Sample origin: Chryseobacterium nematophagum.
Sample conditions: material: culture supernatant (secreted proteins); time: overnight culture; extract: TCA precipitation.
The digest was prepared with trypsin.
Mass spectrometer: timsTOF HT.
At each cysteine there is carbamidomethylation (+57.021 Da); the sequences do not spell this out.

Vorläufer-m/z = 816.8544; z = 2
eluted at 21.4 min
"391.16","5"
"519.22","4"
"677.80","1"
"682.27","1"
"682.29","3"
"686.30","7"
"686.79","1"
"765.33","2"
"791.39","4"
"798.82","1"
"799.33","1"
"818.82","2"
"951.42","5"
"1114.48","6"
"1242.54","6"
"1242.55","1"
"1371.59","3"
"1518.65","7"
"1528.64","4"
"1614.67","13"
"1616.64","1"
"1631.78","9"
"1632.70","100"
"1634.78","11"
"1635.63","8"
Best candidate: NFEQYCNTDEGKK
How sure: 0.99
Modifications: only the fixed ones
Chemical formula: C68H101N19O26S
Monoisotopic mass: 1631.6886 Da
Error: +3.5 ppm
Cleavages seen: 6 of 12
Protein: Phosphoenolpyruvate carboxykinase (ATP) (pckA, A0A3M7LHN1)
Location: 513-525
Observed mass: 1631.694 Da
Residues whose order the peaks leave open: N7-K13
Annotation: 791.39 = y7, 951.42 = y8, 1114.48 = y9, 1242.54 = y10, 1371.59 = y11, 686.30 = y11(2+), 1518.65 = y12, 391.16 = b3, 519.22 = b4, 682.29 = b5, 1632.70 = prec